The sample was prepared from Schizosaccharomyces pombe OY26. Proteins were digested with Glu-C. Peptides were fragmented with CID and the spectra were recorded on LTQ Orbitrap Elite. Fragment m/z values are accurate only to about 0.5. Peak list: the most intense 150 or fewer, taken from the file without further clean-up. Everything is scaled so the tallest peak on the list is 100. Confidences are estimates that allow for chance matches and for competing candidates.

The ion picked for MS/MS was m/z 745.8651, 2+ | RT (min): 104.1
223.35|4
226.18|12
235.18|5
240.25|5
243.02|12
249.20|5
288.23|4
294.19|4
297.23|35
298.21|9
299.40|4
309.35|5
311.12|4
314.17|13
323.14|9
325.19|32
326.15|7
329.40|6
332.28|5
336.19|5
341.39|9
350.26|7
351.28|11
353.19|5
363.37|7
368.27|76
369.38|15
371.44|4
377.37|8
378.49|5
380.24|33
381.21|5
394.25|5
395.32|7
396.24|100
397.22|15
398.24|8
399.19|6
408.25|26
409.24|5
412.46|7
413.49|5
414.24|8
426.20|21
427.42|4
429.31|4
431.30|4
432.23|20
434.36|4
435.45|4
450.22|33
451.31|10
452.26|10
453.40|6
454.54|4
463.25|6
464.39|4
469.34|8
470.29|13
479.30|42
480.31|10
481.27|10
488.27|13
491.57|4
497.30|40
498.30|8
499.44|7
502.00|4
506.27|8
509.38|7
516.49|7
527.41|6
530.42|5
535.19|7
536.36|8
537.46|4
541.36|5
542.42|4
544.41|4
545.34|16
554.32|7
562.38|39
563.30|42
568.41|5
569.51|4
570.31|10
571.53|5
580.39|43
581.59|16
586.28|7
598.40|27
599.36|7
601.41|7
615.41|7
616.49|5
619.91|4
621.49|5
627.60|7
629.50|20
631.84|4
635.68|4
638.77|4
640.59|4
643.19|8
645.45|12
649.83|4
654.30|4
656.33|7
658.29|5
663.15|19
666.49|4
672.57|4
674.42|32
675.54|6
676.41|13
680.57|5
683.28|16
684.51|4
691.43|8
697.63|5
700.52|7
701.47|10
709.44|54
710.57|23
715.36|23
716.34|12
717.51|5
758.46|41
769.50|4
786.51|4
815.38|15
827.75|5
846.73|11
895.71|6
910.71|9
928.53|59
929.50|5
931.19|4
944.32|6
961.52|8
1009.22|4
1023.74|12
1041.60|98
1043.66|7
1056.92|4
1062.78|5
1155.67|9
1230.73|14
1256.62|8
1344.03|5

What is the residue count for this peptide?
The peptide is 14 residues long.

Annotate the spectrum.
235.18 = y2; 336.19 = y3; 450.22 = y4; 563.30 = y5; 676.41 = y6; 961.52 = y9; 314.17 = b3; 429.31 = b4; 530.42 = b5; 645.45 = b6; 758.46 = b7; 815.38 = b8; 928.53 = b9; 1041.60 = b10; 1155.67 = b11; 1256.62 = b12; 432.23 = y4-H2O; 545.34 = y5-H2O; 451.31 = y4 iso1; 929.50 = b9 iso1

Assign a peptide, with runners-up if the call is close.
LEADTDLGLINTSE
Est. probability: 0.99
Competing matches: -

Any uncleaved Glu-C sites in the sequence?
1 skipped, after E2.

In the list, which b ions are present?
b3, b4, b5, b6, b7, b8, b9, b10, b11 and b12.

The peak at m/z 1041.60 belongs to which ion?
m/z 1041.60 is identified as b10, representing the first 10 residues (LEADTDLGLI), charge 1+.